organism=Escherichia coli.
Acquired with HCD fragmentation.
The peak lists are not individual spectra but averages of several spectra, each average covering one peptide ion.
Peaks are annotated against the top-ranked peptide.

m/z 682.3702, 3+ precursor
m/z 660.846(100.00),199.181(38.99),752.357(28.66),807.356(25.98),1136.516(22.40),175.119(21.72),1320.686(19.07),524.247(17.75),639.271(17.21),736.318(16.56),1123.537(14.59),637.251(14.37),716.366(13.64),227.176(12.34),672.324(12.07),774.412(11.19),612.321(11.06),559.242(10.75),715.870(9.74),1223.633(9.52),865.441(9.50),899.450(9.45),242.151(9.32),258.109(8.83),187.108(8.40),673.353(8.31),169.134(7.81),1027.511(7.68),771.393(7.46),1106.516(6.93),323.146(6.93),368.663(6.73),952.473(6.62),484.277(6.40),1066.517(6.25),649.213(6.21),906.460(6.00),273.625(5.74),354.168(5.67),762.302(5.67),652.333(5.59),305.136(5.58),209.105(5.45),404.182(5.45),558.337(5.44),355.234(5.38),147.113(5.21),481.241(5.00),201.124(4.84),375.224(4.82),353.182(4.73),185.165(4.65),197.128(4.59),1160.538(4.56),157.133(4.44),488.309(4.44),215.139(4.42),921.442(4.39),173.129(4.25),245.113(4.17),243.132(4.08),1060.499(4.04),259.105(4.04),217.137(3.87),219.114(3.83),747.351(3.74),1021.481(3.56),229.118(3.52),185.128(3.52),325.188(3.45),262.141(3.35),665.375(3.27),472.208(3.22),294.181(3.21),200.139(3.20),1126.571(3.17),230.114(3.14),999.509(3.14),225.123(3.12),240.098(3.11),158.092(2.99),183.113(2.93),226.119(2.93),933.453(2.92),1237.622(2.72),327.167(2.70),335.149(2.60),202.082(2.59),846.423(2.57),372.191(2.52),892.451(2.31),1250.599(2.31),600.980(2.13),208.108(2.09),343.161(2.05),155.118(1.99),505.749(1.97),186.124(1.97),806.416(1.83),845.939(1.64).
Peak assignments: 175.12 = y1 +R, 335.15 = y2 +C[Carbamidomethyl], 472.21 = y3 +H, 559.24 = y4 +S, 672.32 = y5 +I, 771.39 = y6 +V, 899.45 = y7 +Q, 1027.51 = y8 +Q, 1126.57 = y9 +V, 1223.63 = y10 +P, 612.32 = y10++, 1320.69 = y11 +P, 660.85 = y11++, 845.94 = y14++ +ELQ, 227.18 = b2 +LL, 355.23 = b3 +Q, 484.28 = b4 +E, 158.09 = y1-NH3, 505.75 = y8-NH3++, 652.33 = y11-NH3++, 715.87 = y12-H2O++, 716.37 = y12-NH3++, 199.18 = a2, 169.13 = internal PV-CO, 173.13 = internal IS-CO, 183.11 = internal IS-H2O, 197.13 = internal PV, 201.12 = internal IS, 215.14 = internal EL-CO, 225.12 = internal EL-H2O, 226.12 = internal QP, 230.11 = internal QE-CO, 240.10 = internal QE-H2O, 242.15 = internal LQ, 243.13 = internal EL, 258.11 = internal QE, 294.18 = internal PPV, 325.19 = internal PVQ
ID: LLQELQPPVQQVISHC[Carbamidomethyl]R (near certain)
Calculated mass: 2044.0888 Da
Share of listed intensity explained: 49%
Protein match: Regulator of RpoS (rssB, P0AEV1)
Stretches of unproven order: L5-Q6